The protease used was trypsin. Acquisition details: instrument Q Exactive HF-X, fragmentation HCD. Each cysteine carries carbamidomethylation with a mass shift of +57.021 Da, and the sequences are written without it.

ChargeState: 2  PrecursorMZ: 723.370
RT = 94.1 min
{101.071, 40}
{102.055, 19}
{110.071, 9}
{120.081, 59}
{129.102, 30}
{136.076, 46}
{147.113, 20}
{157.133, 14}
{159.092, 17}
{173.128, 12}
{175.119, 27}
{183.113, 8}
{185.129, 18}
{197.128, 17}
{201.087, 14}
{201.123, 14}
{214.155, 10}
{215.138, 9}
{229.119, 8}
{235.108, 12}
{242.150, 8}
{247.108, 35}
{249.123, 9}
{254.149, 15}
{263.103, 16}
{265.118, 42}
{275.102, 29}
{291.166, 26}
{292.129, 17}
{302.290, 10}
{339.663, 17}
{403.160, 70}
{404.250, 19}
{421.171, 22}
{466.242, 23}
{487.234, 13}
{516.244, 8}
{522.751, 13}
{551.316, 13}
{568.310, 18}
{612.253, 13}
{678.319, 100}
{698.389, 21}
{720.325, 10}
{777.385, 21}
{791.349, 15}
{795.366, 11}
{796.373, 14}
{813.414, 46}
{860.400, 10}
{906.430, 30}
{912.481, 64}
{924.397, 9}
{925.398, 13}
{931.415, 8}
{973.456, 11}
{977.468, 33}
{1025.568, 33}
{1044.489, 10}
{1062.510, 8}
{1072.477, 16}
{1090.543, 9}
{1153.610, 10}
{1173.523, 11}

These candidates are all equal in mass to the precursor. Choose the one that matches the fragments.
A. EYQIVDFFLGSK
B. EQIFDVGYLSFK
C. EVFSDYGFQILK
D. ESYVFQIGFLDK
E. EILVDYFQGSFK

A, sequence EYQIVDFFLGSK. How many b and y ions does each candidate match? 10 for A, 1 for B, 2 for C, 1 for D and 1 for E.

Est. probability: 0.99
Explained peaks: 101.071: imm. Q | 102.055: a1 | 120.081: imm. F | 129.102: y1-H2O | 136.076: imm. Y | 147.113: y1 | 214.155: internal-QI-CO | 235.108: internal-DF-CO | 242.150: internal-QI | 263.103: internal-DF | 265.118: a2 | 275.102: b2-H2O | 291.166: y3 | 292.129: internal-YQ | 403.160: b3-H2O | 404.250: y4 | 421.171: b3 | 516.244: b4-H2O | 551.316: y5 | 568.310: y10-H2O^2 | 698.389: y6 | 813.414: y7 | 912.481: y8 | 1025.568: y9 | 1153.610: y10